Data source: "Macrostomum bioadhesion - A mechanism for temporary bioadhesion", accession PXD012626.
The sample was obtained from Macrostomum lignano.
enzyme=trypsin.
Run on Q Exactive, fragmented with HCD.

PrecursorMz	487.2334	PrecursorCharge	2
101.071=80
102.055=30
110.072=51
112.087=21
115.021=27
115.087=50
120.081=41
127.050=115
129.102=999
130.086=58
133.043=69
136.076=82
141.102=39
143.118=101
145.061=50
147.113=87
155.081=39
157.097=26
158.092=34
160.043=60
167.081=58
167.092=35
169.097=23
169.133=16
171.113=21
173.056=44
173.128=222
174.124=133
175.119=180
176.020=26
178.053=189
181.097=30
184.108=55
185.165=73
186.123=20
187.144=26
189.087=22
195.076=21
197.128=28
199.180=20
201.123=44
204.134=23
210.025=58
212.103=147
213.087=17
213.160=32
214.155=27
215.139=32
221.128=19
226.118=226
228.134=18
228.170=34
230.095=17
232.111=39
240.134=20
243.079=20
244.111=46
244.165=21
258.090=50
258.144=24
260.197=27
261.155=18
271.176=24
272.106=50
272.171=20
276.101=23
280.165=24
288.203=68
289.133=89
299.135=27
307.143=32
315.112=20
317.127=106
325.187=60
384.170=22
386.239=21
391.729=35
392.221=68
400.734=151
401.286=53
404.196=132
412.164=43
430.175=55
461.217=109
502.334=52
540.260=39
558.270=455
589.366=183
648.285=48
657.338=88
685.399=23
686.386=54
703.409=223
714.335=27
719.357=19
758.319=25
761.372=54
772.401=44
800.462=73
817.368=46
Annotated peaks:
  147.113 y1
  307.143 y2
  404.196 y3
  461.217 y4
  558.270 y5
  657.338 y6
  817.368 y7
  157.097 b1
  317.127 b2
  130.086 y1-NH3
  129.102 a1
  289.133 a2
  315.112 internal GPC[Carbamidomethyl]
  412.164 internal PGPC[Carbamidomethyl]
  133.043 immonium C(cam)
Rank 1: [Carbamidomethyl]-VC[Carbamidomethyl]VPGPC[Carbamidomethyl]K (highly likely, 90%)
Chemical formula: C40H68N12O12S2; Matched intensity: 34%; Bond coverage: 7 of 7; Order not fixed by the main ion series: none